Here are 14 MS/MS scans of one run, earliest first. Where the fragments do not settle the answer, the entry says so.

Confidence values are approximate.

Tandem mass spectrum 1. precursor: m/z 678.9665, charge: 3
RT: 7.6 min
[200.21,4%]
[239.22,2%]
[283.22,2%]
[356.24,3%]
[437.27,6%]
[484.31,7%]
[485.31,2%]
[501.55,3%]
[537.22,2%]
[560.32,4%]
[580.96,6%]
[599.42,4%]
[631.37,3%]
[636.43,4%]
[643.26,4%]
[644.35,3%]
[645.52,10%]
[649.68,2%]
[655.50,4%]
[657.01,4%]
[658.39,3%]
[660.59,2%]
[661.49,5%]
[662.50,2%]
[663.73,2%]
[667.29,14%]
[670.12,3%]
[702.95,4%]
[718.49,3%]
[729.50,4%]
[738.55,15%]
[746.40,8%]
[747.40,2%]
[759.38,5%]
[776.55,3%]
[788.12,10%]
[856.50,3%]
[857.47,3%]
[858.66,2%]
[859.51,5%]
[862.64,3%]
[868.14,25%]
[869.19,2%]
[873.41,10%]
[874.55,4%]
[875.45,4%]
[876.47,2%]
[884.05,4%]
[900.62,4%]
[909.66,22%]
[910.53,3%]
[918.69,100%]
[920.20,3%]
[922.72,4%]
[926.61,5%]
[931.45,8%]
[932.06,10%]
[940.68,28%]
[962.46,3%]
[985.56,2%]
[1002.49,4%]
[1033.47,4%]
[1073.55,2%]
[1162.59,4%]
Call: AKTC(cam)VADESAENC(cam)DKSLH
Probability correct: 0.99
Mods: carbamidomethylation on C4 and carbamidomethylation on C13; Calculated monoisotopic mass: 2033.8783 Da; Backbone bonds with an ion: 16 of 17; Source protein: Albumin (ALB, P02768); Residues: 74-91; Peptide ends: one end was not made by the enzyme
Marked peaks:
- 200.21: b2+
- 283.22: b3-H2O+
- 356.24: y3+
- 437.27: y7++
- 484.31: y4+
- 485.31: y4+ isotope
- 560.32: b5+
- 580.96: y10++
- 599.42: y5+
- 631.37: b6+
- 645.52: y11++
- 702.95: y12++
- 738.55: y13++
- 746.40: b7+
- 747.40: b7+ isotope
- 759.38: y6+
- 776.55: b14++
- 788.12: y14++
- 868.14: y15++
- 873.41: y7+
- 874.55: y7+ isotope
- 875.45: b8+
- 876.47: b8+ isotope
- 884.05: b16++
- 909.66: y16-H2O++
- 918.69: y16++
- 931.45: b17-H2O++
- 940.68: b17++
- 962.46: b9+
- 1002.49: y8+
- 1033.47: b10+
- 1073.55: y9+
- 1162.59: b11+

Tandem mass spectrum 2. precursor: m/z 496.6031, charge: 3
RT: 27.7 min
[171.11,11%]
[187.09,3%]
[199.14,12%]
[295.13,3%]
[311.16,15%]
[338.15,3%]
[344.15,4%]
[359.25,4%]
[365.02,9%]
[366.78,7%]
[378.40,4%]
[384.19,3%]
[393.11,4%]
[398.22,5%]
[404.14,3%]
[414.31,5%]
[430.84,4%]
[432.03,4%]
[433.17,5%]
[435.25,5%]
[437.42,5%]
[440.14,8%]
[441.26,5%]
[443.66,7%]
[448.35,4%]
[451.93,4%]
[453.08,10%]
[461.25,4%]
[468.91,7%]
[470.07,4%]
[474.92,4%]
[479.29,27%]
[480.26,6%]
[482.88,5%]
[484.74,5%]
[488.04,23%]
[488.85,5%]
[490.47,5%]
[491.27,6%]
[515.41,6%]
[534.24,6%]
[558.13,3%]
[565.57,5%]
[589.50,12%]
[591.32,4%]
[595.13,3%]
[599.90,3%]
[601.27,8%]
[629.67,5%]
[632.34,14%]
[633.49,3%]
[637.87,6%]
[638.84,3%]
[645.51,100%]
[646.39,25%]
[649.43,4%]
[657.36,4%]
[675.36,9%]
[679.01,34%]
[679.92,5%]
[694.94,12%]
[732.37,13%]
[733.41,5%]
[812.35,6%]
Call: VVC(cam)RQLGC(cam)GRAVL
Probability correct: 0.99
Mods: carbamidomethylation on C3 and carbamidomethylation on C8; Calculated monoisotopic mass: 1486.7861 Da; Backbone bonds with an ion: 6 of 12; Source protein: CD5 antigen-like (CD5L, O43866); Residues: 174-186; Peptide ends: one end was not made by the enzyme
Marked peaks:
- 171.11: a2+
- 199.14: b2+
- 338.15: y6++
- 359.25: b3+
- 366.78: y7++
- 453.08: b12+++
- 645.51: y11++
- 675.36: y6+
- 679.01: b12++
- 694.94: y12++
- 732.37: y7+
- 733.41: y7+ isotope

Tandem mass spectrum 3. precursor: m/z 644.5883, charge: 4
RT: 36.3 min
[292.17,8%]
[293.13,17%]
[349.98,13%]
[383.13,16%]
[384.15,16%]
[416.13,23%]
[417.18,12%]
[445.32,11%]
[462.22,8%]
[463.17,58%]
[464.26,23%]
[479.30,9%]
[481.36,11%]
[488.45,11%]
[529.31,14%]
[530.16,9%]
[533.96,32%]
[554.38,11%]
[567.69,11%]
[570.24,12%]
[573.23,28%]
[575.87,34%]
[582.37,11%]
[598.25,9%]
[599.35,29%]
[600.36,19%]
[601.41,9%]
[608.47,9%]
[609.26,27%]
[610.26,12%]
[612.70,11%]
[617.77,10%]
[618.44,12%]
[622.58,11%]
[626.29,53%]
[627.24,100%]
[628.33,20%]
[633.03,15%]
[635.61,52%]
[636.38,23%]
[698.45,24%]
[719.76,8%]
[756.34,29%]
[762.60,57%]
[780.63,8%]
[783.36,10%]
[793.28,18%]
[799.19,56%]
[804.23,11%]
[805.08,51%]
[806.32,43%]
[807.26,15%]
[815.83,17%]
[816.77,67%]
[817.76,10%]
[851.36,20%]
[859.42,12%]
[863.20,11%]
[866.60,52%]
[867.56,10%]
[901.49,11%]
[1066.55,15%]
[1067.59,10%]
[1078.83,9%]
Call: KYKN(deam)NSDISSTRGFPSVLRGGKY
Probability correct: 0.50
Not ruled out: KYKNN(deam)SDISSTRGFPSVLRGGKY, probability 0.45
The peaks do not settle the modification site.
Source protein: Immunoglobulin heavy constant mu (IGHM, P01871); Residues: 43-65
Marked peaks, assuming the first:
- 292.17: b2+
- 293.13: y2-NH3+
- 533.96: b14+++
- 575.87: y16+++
- 698.45: b12++
- 719.76: y13++ or y20+++
- 799.19: b22+++
- 816.77: y22+++
- 851.36: b7+
- 863.20: y16++
- 1078.83: y20++

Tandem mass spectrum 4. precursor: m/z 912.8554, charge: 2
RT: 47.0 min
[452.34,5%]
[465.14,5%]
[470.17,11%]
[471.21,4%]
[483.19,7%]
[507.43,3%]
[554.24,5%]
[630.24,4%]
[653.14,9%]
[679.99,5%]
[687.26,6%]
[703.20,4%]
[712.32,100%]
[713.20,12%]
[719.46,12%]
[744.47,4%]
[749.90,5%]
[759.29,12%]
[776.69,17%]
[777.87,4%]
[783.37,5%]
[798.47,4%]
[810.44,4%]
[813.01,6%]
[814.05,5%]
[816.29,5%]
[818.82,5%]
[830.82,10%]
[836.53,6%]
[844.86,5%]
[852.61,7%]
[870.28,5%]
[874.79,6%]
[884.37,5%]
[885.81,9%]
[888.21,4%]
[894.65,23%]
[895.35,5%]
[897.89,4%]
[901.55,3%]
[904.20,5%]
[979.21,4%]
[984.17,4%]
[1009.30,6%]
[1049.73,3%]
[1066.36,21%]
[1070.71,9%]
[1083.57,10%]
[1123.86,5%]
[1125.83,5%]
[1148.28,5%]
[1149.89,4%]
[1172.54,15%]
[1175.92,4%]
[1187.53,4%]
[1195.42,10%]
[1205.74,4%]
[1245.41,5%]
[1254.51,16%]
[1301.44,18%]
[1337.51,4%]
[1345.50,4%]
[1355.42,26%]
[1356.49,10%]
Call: TTPAVC(cam)EGPC(cam)VEGC(cam)QC(cam)
Probability correct: 0.90
Mods: carbamidomethylation on C6, carbamidomethylation on C10, carbamidomethylation on C14 and carbamidomethylation on C16; Calculated monoisotopic mass: 1823.6947 Da; Backbone bonds with an ion: 6 of 15; Source protein: IgGFc-binding protein (FCGBP, Q9Y6R7); Peptide ends: one end was not made by the enzyme
Marked peaks:
- 452.34: b5-H2O+
- 470.17: b5+
- 471.21: b5+ isotope
- 630.24: b6+
- 653.14: y5+
- 759.29: b7+
- 816.29: b8+
- 895.35: b9-H2O+
- 1009.30: y8+
- 1066.36: y9+
- 1172.54: b11+
- 1195.42: y10+
- 1301.44: b12+
- 1355.42: y11+
- 1356.49: y11+ isotope

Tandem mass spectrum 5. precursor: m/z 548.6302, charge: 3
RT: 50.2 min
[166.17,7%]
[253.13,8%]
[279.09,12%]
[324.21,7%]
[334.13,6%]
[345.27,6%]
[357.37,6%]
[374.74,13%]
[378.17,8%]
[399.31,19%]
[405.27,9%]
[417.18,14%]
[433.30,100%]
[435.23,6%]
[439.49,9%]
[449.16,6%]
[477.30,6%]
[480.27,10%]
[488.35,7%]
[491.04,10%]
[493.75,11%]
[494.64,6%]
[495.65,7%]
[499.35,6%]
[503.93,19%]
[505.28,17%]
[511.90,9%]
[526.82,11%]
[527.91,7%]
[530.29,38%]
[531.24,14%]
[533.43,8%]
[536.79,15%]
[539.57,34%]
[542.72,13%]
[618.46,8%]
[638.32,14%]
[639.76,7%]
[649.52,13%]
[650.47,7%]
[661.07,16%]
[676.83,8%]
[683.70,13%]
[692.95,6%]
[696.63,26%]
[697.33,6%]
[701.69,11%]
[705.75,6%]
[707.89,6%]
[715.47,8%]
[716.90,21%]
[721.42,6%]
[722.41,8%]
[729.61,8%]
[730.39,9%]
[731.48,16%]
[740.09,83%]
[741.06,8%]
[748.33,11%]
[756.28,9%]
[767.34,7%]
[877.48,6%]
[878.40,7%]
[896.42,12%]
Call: KLPPNVVEESARASF
Probability correct: 0.99
Mods: none; Calculated monoisotopic mass: 1642.8679 Da; Backbone bonds with an ion: 8 of 14; Source protein: Alpha-2-macroglobulin (A2M, Q7SIH1); Residues: 971-985
Marked peaks:
- 166.17: y1+
- 253.13: y2+
- 324.21: y3+
- 374.74: b7++
- 439.49: b8++
- 480.27: y4+
- 493.75: b14+++
- 503.93: b9++
- 542.72: precursor-H2O+++
- 638.32: y6+
- 649.52: b6+
- 650.47: b6+ isotope
- 661.07: b12++
- 696.63: b13++
- 740.09: b14++
- 748.33: b7+
- 767.34: y7+
- 877.48: b8+
- 896.42: y8+

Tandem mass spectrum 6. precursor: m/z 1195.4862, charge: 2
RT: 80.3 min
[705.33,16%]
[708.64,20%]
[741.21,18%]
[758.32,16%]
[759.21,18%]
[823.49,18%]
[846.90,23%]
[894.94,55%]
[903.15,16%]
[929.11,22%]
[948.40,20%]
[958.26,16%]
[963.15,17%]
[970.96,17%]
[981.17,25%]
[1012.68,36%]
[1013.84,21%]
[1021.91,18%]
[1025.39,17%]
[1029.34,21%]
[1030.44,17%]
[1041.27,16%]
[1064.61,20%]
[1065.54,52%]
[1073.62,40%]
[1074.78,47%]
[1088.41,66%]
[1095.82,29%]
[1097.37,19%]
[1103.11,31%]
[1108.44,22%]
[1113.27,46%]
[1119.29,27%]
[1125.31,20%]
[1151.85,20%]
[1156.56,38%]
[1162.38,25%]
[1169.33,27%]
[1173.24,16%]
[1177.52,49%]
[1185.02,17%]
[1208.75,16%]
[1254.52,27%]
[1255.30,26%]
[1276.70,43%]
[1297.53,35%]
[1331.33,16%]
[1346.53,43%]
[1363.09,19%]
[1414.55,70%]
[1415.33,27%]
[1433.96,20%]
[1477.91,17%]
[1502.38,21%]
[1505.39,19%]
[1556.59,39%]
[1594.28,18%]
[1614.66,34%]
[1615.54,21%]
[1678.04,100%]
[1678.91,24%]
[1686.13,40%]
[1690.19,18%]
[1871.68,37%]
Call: none found

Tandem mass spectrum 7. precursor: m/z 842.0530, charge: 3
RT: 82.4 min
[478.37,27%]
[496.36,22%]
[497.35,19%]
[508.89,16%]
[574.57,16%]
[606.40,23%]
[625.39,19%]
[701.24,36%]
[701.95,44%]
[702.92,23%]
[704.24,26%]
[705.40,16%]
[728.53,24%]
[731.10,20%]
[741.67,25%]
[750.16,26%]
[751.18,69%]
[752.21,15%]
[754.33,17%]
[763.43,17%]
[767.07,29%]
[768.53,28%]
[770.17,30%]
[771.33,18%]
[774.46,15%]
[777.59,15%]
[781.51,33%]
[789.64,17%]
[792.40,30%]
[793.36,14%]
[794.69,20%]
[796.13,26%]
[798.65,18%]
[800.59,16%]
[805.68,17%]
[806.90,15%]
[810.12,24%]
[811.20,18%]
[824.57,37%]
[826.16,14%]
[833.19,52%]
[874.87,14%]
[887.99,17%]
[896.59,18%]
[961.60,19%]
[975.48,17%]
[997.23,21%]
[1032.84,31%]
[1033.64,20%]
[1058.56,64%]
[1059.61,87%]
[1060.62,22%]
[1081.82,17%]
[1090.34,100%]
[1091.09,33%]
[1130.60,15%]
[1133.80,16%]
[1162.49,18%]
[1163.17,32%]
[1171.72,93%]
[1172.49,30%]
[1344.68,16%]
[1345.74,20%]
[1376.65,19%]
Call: SGSKSGTSASLAISGLQSEDEADYY selected as M+1
Probability correct: 0.90
Mods: none; Calculated monoisotopic mass: 2522.1296 Da; Backbone bonds with an ion: 8 of 24
Marked peaks:
- 508.89: b12-H2O++
- 574.57: b13++
- 763.43: b9+
- 767.07: b17++
- 874.87: b19++
- 997.23: b21++
- 1032.84: b22++
- 1090.34: b23++
- 1171.72: b24++
- 1376.65: y12+

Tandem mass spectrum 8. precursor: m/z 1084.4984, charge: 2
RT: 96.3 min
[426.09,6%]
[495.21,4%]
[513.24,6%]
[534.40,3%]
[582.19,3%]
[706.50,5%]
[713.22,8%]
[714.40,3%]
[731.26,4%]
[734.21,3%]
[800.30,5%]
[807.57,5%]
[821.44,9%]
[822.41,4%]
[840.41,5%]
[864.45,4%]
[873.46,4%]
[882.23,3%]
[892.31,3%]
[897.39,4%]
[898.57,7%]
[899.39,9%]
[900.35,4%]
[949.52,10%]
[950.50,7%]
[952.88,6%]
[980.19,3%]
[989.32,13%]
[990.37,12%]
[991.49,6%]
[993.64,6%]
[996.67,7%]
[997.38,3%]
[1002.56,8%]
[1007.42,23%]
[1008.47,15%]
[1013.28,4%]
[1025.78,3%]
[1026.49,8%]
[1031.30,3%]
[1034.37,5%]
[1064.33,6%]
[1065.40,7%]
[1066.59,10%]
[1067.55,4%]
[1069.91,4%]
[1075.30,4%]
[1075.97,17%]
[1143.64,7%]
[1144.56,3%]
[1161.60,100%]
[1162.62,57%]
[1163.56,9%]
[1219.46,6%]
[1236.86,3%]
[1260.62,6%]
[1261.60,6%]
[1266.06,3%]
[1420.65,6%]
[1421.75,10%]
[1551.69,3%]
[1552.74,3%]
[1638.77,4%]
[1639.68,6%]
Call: QQN(deam)ASSMC(cam)VPDQDTAIRVF
Probability correct: 0.50
Not ruled out: QQ(deam)NASSMC(cam)VPDQDTAIRVF, probability 0.35
The peaks do not settle the modification site.
Marked peaks, assuming the first:
- 426.09: b4-NH3+
- 513.24: b5-NH3+
- 534.40: y4+
- 706.50: y6+
- 731.26: b7-NH3+
- 821.44: y7+
- 822.41: y7+ isotope
- 899.39: y16++
- 949.52: y8+
- 950.50: y8+ isotope
- 989.32: b9-H2O+
- 1007.42: b9+
- 1008.47: b9+ isotope
- 1143.64: y10-H2O+
- 1161.60: y10+
- 1162.62: y10+ isotope
- 1219.46: b11+
- 1260.62: y11+
- 1420.65: y12+
- 1551.69: y13+
- 1552.74: y13+ isotope
- 1638.77: y14+

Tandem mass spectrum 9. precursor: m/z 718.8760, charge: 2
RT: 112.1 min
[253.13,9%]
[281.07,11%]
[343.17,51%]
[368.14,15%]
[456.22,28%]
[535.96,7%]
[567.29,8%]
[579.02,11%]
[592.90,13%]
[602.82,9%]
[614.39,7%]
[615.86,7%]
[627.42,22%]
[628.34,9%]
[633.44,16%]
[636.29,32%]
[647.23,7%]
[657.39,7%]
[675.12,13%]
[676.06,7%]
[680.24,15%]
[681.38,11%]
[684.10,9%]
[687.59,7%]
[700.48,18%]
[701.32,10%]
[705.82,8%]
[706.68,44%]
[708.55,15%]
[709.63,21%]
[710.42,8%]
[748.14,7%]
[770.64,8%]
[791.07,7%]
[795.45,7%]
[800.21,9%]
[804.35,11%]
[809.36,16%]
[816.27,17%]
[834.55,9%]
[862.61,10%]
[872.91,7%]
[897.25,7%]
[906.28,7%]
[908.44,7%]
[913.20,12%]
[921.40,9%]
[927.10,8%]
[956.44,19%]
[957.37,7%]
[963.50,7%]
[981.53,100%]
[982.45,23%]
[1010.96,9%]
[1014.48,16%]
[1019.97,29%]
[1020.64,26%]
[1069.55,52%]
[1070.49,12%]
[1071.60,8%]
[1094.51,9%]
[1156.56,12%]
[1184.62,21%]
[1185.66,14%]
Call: DVQIPKGAFISN(deam)F
Probability correct: 0.98
Mods: deamidation on N12; Calculated monoisotopic mass: 1435.7347 Da; Backbone bonds with an ion: 7 of 12; Source protein: Inter-alpha-trypsin inhibitor heavy chain H2 (ITIH2, P19823); Residues: 107-119
Marked peaks:
- 281.07: y2+
- 343.17: b3+
- 368.14: y3+
- 456.22: b4+
- 636.29: b12++
- 809.36: b8+
- 956.44: b9+
- 957.37: b9+ isotope
- 963.50: y9-H2O+
- 981.53: y9+
- 982.45: y9+ isotope
- 1069.55: b10+
- 1070.49: b10+ isotope
- 1094.51: y10+
- 1156.56: b11+

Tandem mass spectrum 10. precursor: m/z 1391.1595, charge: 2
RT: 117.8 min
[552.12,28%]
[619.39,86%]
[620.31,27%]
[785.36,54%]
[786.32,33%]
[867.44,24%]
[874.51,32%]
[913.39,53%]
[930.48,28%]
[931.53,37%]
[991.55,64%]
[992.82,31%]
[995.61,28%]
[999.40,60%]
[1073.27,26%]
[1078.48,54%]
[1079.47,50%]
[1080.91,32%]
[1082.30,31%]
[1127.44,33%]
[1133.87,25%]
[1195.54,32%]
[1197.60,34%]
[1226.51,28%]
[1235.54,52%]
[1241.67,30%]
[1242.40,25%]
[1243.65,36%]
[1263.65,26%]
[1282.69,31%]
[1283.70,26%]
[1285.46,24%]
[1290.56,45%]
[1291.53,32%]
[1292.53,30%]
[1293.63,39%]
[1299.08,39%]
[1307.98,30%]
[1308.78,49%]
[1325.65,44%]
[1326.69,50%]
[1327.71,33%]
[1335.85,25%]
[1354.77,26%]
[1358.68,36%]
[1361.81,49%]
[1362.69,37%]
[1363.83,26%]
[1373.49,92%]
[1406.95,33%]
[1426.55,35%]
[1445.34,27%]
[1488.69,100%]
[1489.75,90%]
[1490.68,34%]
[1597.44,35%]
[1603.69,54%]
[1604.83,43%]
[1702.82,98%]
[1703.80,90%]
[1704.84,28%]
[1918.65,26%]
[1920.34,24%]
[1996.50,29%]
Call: M(ox)ISRTPEVTC(cam)VVVDVSQEDPEVQF selected as M+1
Probability correct: 0.90
Mods: oxidation on M1 and carbamidomethylation on C10; Calculated monoisotopic mass: 2779.3044 Da; Backbone bonds with an ion: 7 of 23; Source protein: Immunoglobulin heavy constant gamma 4 (IGHG4, P01861); Residues: 132-155
Marked peaks:
- 619.39: y5+
- 620.31: y5+ isotope
- 913.39: b8-NH3+
- 930.48: b8+
- 991.55: y8+
- 1078.48: y9+
- 1290.56: b11+
- 1291.53: b11+ isotope
- 1488.69: b13+
- 1489.75: b13+ isotope
- 1490.68: y13+
- 1603.69: b14+
- 1604.83: b14+ isotope
- 1702.82: b15+
- 1703.80: b15+ isotope

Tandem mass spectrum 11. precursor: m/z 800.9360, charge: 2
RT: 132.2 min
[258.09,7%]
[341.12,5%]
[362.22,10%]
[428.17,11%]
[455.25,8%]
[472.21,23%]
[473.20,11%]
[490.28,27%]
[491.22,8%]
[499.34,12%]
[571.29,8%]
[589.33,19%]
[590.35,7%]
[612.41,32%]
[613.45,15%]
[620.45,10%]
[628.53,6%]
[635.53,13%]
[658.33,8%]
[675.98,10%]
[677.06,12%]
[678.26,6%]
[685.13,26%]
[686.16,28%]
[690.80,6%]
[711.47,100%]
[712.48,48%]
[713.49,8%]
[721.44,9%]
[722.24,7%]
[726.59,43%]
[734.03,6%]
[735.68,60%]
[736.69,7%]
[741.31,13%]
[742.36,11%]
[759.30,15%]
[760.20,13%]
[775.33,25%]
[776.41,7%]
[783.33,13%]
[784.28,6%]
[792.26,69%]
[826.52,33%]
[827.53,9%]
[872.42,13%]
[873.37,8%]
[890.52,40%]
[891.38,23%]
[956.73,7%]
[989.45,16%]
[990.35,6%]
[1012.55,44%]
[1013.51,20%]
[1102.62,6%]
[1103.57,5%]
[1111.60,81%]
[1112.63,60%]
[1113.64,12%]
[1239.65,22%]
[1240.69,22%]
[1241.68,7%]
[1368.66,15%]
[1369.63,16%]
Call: ARVTALVN(deam)WVQQ(deam)TL
Probability correct: 0.90
Not ruled out: ARVTALVN(deam)WVQ(deam)QTL, probability 0.05
The peaks do not settle the modification site.
Mods: deamidation on N8 and deamidation on Q12; Calculated monoisotopic mass: 1599.8621 Da; Backbone bonds with an ion: 10 of 13; Source protein: Chymotrypsinogen A (P00766); Residues: 229-242
Marked peaks, assuming the first:
- 362.22: y3+
- 428.17: b4+
- 472.21: y4-H2O+
- 490.28: y4+
- 491.22: y4+ isotope
- 499.34: b5+
- 571.29: y5-H2O+
- 589.33: y5+
- 590.35: y5+ isotope
- 612.41: b6+
- 613.45: b6+ isotope
- 620.45: b11++
- 711.47: b7+
- 712.48: b7+ isotope
- 735.68: b13++
- 775.33: y6+
- 776.41: y6+ isotope
- 792.26: precursor-H2O++
- 826.52: b8+
- 827.53: b8+ isotope
- 872.42: y7-H2O+
- 890.52: y7+
- 891.38: y7+ isotope
- 989.45: y8+
- 990.35: y8+ isotope
- 1012.55: b9+
- 1013.51: b9+ isotope
- 1102.62: y9+
- 1111.60: b10+
- 1112.63: b10+ isotope
- 1239.65: b11+
- 1368.66: b12+
- 1369.63: b12+ isotope

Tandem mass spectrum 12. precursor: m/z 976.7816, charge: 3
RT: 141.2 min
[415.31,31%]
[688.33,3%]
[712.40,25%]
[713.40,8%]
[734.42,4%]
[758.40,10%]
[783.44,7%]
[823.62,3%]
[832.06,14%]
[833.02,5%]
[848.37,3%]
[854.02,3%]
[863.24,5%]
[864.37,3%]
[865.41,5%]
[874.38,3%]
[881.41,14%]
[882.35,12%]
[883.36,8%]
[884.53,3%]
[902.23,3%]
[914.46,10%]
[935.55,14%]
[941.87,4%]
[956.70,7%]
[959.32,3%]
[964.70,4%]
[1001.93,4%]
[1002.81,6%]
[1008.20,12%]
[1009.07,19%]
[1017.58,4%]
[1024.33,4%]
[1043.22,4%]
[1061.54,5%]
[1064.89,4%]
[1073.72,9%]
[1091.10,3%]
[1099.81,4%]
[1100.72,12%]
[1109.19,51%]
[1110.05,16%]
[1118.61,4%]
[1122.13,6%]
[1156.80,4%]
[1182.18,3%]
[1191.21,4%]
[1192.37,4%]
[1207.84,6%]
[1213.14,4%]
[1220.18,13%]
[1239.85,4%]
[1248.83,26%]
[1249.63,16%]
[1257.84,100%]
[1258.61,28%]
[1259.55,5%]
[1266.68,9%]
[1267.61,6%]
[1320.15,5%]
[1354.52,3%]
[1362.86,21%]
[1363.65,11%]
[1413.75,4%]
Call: C(cam)GNMDRNPNNDQVFPN(deam)GTLAPSIPIW
Probability correct: 0.80
Marked peaks:
- 415.31: y3+
- 712.40: y6+
- 713.40: y6+ isotope
- 734.42: b6+
- 758.40: b13++
- 783.44: y7+
- 832.06: b14++
- 848.37: b7+
- 1008.20: b18-H2O++
- 1073.72: b19++
- 1109.19: b20++
- 1248.83: b23-H2O++ or y12-H2O+
- 1257.84: b23++
- 1266.68: y12+
- 1267.61: y12+ isotope
- 1362.86: b25++
- 1413.75: y13+

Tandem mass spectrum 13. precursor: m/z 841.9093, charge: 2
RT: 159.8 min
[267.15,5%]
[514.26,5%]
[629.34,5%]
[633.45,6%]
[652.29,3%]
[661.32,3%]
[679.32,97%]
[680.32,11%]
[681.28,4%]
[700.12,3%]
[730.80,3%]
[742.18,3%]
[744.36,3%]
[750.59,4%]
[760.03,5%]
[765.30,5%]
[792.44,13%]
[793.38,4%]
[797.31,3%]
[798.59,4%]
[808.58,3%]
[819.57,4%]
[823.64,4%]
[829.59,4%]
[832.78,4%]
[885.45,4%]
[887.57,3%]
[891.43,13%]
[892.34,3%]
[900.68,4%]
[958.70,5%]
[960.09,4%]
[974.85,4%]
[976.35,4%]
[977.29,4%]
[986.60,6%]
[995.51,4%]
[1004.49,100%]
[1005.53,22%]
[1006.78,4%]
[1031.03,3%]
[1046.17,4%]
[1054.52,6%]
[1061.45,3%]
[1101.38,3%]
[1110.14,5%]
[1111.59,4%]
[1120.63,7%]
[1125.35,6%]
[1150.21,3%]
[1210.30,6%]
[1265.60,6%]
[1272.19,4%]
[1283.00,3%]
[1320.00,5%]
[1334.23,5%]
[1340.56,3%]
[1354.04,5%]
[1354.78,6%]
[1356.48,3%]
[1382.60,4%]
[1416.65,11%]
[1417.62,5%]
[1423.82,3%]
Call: VGC(cam)LAQDFLPDSITF
Probability correct: 0.90
Mods: carbamidomethylation on C3; Calculated monoisotopic mass: 1681.8022 Da; Backbone bonds with an ion: 5 of 14; Peptide ends: one end was not made by the enzyme
Marked peaks:
- 267.15: y2+
- 629.34: b6+
- 661.32: y6-H2O+
- 679.32: y6+
- 680.32: y6+ isotope
- 744.36: b7+
- 792.44: y7+
- 793.38: y7+ isotope
- 891.43: b8+
- 892.34: b8+ isotope
- 1004.49: b9+
- 1005.53: b9+ isotope
- 1054.52: y9+
- 1416.65: b13+
- 1417.62: b13+ isotope

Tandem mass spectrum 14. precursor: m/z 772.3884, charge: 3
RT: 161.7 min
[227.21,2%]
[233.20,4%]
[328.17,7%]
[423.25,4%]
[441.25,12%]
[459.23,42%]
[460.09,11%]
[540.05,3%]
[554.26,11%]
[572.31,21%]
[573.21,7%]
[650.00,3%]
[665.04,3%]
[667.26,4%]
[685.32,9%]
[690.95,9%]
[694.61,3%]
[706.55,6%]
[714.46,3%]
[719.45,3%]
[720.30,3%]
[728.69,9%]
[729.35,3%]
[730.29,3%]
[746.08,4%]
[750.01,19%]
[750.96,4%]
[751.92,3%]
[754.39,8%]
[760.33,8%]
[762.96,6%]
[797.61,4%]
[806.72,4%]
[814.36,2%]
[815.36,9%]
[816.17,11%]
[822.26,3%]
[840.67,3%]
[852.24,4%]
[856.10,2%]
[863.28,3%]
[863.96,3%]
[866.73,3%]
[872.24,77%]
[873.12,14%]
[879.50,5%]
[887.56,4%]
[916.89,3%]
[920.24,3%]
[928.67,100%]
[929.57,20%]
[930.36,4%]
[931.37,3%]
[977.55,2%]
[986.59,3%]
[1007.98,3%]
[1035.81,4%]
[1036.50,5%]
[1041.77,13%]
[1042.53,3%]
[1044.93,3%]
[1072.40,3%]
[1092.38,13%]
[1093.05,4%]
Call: ILPDQDKMEEVEAMLLPETL selected as M+1
Probability correct: 0.80
Not ruled out: ILPDQ(deam)DKMEEVEAMLLPETL, probability 0.05
The extra dalton could be deamidation or an isotope peak.
Source protein: Alpha-1-antichymotrypsin (SERPINA3, P01011); Residues: 277-296
Marked peaks, assuming the first:
- 227.21: b2+
- 233.20: y2+
- 441.25: y4-H2O+
- 459.23: y4+
- 460.09: y4+ isotope
- 554.26: y5-H2O+
- 572.31: y5+
- 573.21: y5+ isotope
- 650.00: b11++
- 685.32: y6+
- 714.46: b12++
- 750.01: b13++
- 815.36: b14++
- 816.17: y7+
- 872.24: b15++
- 887.56: y8+
- 928.67: b16++
- 1041.77: b18++

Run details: Sample: Homo sapiens. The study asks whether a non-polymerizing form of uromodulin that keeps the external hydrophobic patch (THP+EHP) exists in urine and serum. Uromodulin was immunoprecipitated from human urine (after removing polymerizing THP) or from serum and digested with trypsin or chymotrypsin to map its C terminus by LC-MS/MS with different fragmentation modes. Conditions of this sample: method: Orbitrap Fusion Lumos, chymotrypsin digest, CID. Proteolysis was carried out with chymotrypsin. For these spectra the fragmentation method was CID. Fragment tolerance: 0.5 m/z.